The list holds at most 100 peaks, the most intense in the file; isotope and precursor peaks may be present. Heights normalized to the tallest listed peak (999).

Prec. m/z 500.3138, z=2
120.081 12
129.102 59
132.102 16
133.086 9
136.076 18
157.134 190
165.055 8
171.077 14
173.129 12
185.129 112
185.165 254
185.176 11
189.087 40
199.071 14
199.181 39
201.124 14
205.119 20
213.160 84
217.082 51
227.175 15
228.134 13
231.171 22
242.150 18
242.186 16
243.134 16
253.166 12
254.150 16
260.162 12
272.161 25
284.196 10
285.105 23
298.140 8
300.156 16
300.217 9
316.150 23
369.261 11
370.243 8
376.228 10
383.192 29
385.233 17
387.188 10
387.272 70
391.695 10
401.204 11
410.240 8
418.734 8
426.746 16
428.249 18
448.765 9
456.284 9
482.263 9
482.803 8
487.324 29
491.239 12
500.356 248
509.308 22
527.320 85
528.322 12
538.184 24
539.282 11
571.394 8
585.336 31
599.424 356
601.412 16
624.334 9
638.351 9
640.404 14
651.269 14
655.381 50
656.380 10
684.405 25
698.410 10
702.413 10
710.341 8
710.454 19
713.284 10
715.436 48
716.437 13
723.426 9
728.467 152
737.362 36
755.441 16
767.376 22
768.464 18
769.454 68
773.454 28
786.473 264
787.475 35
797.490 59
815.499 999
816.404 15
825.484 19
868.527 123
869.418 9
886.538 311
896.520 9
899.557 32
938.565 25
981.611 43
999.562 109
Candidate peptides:
  LASEVLRVL 99%
Elemental formula: C45H82N12O13 | Calculated monoisotopic mass: 998.6124 Da | Matched intensity: 56% | Bonds covered: 7 of 8 | From protein: Nitric oxide synthase, inducible (NOS2, P35228) | Location: 1064-1072 | Organism: Homo sapiens | Measured neutral mass: 998.613 Da
Ion assignments:
132.102  y1
231.171  y2
387.272  y3
599.424  y5
300.217  y5++
728.467  y6
815.499  y7
886.538  y8
185.129  b2
272.161  b3
401.204  b4
769.454  b7
385.233  b7++
868.527  b8
369.261  y3-H2O
370.243  y3-NH3
710.454  y6-H2O
797.490  y7-H2O
254.150  b3-H2O
383.192  b4-H2O
482.263  b5-H2O
376.228  b7-H2O++
157.134  a2
189.087  internal-SE-CO
199.071  internal-SE-H2O
217.082  internal-SE
298.140  internal-SEV-H2O
316.150  internal-SEV
387.188  internal-ASEV
Probably mixed in: VLADLKVQL (2+, m/z 499.82): b2 213.160, y2 260.162, b3 284.196, y4 487.324, b6 640.404, y6 715.436, y7 786.473, y8 899.557

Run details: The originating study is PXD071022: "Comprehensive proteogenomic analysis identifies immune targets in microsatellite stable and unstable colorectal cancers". Organism(s): Homo sapiens. The sample: material: primary tumor tissue (colon); clinical group: colorectal adenocarcinoma; extract: HLA class I peptides (W6/32 immunoprecipitation). No enzymatic digestion preceded the measurement of these peptides. Spectra from Orbitrap Ascend.